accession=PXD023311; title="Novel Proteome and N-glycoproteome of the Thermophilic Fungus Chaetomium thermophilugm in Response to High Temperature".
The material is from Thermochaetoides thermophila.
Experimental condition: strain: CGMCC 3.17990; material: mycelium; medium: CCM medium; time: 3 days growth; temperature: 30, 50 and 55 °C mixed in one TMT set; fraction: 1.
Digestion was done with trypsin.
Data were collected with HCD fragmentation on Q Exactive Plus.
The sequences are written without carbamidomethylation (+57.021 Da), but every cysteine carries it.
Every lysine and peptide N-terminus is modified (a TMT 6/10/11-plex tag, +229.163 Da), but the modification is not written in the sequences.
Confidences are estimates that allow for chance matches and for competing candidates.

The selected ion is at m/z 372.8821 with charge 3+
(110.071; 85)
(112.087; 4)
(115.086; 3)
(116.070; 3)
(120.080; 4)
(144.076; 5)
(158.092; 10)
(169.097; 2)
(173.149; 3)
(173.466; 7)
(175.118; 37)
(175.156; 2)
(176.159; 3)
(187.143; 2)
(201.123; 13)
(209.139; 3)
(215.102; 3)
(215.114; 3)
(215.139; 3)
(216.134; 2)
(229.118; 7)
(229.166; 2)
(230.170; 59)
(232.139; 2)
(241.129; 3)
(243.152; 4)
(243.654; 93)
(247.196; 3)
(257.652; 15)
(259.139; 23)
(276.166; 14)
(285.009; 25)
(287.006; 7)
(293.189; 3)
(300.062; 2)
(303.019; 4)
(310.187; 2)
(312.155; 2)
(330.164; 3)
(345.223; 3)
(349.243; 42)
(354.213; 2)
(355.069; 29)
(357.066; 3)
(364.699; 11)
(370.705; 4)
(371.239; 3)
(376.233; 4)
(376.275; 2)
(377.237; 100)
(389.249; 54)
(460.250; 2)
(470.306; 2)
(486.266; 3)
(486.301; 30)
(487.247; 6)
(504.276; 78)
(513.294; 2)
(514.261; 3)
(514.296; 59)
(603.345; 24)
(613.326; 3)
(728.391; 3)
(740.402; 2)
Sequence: FHVDLTR
Estimated probability: 99%
Modified residues: only the fixed ones | Molecular formula: C48[13C]4H82N13[15N]O13 | Calculated mass: 1115.6290 Da | Bond coverage: 6 of 6 | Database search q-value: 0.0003 | Residues whose order the peaks leave open: none
Fragment annotation: 110.071 (imm H) | 112.087 (imm R-NH3) | 120.080 (imm F) | 158.092 (y1-NH3) | 175.118 (y1) | 187.143 (internal LT-CO) | 201.123 (internal DL-CO) | 215.102 (internal VD) | 215.139 (internal LT) | 229.118 (internal DL) | 230.170 (intact tag) | 257.652 (b2(2+)) | 259.139 (y2-NH3) | 276.166 (y2) | 312.155 (internal DLT-H2O) | 330.164 (internal DLT) | 349.243 (a1) | 364.699 (b4(2+)) | 370.705 (y6(2+)) | 371.239 (y3-H2O) | 377.237 (b1) | 389.249 (y3) | 486.266 (y4-H2O) | 486.301 (a2) | 487.247 (y4-NH3) | 504.276 (y4) | 514.296 (b2) | 603.345 (y5) | 728.391 (b4) | 740.402 (y6)